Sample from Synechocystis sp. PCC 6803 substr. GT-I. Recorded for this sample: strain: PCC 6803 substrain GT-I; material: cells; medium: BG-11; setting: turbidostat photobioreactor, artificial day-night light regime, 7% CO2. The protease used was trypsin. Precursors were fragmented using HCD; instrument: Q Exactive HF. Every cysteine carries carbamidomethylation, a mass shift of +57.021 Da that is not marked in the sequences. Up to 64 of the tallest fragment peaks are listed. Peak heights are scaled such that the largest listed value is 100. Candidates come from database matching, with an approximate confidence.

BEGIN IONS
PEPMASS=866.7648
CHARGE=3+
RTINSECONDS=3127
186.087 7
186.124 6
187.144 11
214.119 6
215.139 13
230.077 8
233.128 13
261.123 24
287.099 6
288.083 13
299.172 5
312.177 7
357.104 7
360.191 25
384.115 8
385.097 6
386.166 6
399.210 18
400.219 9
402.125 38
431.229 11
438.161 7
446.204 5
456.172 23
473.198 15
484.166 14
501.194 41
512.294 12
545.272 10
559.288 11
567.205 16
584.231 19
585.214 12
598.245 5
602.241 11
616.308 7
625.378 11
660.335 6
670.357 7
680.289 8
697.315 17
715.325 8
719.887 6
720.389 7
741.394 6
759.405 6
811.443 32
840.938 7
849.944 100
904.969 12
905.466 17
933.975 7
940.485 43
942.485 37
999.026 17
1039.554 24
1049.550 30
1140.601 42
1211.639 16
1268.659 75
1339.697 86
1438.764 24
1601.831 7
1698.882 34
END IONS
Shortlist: {"DGDNVTIGQPYVAGATVEGEILSHR": "near certain, 99%"}
Modified residues: none; Elemental formula: C111H176N32O40; Calculated mass: 2597.2722 Da; Precursor mass error: +0.2 ppm; Backbone bonds with an ion: 19 of 24; Species: Synechocystis sp.
Labelled peaks:
186.087  int GQ
186.124  int NV-CO
187.144  int TI-CO
214.119  int NV
215.139  int TI
230.077  int DN
233.128  int PY-CO
261.123  int PY
287.099  int GDN
288.083  b3
299.172  int IGQ
312.177  y2
360.191  int PYV
384.115  b4-H2O
385.097  b4-NH3
386.166  int GDNV
399.210  y3
400.219  int TIGQ
402.125  b4
431.229  int PYVA
446.204  int GQPY
473.198  a5
484.166  b5-NH3
501.194  b5
512.294  y4
559.288  int PYVAGA
584.231  b6-H2O
585.214  b6-NH3
602.241  b6
625.378  y5
670.357  y13²⁺
697.315  b7-H2O
715.325  b7
719.887  y14²⁺
720.389  y14²⁺ isotope
811.443  y7
840.938  y16-H2O²⁺
849.944  y16²⁺
904.969  y17-H2O²⁺
905.466  y17-NH3²⁺
933.975  y18-NH3²⁺
940.485  y8
942.485  y18²⁺
999.026  y19²⁺
1039.554  y9
1049.550  y20²⁺
1140.601  y10
1211.639  y11
1268.659  y12
1339.697  y13
1438.764  y14
1601.831  y15
1698.882  y16